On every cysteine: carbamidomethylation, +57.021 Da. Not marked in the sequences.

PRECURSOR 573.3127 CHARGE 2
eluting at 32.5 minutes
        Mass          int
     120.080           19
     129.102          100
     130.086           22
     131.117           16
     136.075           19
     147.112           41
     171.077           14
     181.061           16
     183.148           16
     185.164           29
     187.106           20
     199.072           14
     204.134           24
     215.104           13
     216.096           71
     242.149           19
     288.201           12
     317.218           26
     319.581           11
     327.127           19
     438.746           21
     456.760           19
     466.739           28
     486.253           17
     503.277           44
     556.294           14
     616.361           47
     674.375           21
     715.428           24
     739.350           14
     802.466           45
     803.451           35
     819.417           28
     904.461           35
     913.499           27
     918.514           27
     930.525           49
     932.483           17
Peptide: SQQSVIADLGK [confident, 99%]
Theoretical neutral mass: 1144.6088 Da
Precursor error: +1.8 ppm
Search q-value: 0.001
From protein: Protein lon-8 (lon-8, G5EGH7)
Location: 26-36
Taxon: Caenorhabditis elegans
Observed mass: 1144.611 Da
Residues the ladder does not order: S1-Q2, A7-D8
Fragment ions: y1-H2O = 129.102, y1-NH3 = 130.086, y1 = 147.112, y2-NH3 = 187.106, b2-NH3 = 199.072, y2 = 204.134, b2 = 216.096, y3 = 317.218, b3-NH3 = 327.127, y9-H2O++ = 456.760, y5-NH3 = 486.253, y5 = 503.277, y6 = 616.361, y7 = 715.428, y8 = 802.466, y9-NH3 = 913.499, y9 = 930.525

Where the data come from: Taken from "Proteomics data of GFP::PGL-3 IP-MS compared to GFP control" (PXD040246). The sample was sourced from Caenorhabditis elegans. Conditions of this sample: material: embryos; treatment: heat stress (26 °C); extract: GFP-Trap immunoprecipitation. Proteolysis was carried out with trypsin. Acquisition: HCD on Orbitrap Exploris 480.